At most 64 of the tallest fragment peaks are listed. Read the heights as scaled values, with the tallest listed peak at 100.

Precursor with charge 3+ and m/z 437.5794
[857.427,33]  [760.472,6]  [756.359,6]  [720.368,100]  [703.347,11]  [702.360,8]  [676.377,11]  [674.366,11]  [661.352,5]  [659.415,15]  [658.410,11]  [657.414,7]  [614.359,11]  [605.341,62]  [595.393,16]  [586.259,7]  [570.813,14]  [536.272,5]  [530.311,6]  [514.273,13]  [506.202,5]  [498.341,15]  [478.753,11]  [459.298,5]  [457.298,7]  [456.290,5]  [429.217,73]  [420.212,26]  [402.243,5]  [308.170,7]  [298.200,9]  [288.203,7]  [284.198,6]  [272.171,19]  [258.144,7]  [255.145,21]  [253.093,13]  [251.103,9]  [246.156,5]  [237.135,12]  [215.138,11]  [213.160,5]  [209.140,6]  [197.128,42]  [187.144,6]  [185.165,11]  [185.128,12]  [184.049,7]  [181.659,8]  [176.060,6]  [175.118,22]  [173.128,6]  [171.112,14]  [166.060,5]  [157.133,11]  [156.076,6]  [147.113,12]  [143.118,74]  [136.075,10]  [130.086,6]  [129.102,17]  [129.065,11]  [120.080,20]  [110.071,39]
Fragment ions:
| m/z | ion |
|---|---|
| 720.368 | y(6) |
| 143.118 | a(2) |
| 429.217 | y(7)(2+) |
| 605.341 | y(5) |
| 110.071 | Imm-H |
| 857.427 | y(7) |
| 175.118 | y(1) |
| 255.145 | y(2)-NH3 |
| 272.171 | y(2) |
| 171.112 | b(2) |
| 570.813 | y(10)(2+) |
| 514.273 | y(9)(2+) |
| 253.093 | internal HN[Deamidated] |
| 237.135 | internal VH |
| 185.128 | internal LA |
| 185.165 | internal VL-CO |
| 478.753 | y(8)(2+) |
| 157.133 | internal LA-CO |
| 703.347 | y(6)-NH3 |
| 136.075 | Imm-Y |
| 308.170 | internal AVH |
| 530.311 | y(4)-H2O |
| 284.198 | b(3) |
| 209.140 | internal VH-CO |
| 213.160 | internal VL |
Best candidate: AVLAVHN[Deamidated]GYIPR, probability 99%
Modified residues: deamidation on N7
Calculated monoisotopic mass: 1309.7143 Da
Bond coverage: 8 of 11
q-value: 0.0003
Protein's organism: Mycobacterium tuberculosis
Observed mass: 1309.716 Da
Order taken from the database: A1-V2, G8-I10

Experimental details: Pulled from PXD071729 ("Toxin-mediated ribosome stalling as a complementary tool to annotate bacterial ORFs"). This one is from Mycobacterium tuberculosis H37Rv. Digestion: trypsin. Spectra from Orbitrap Eclipse.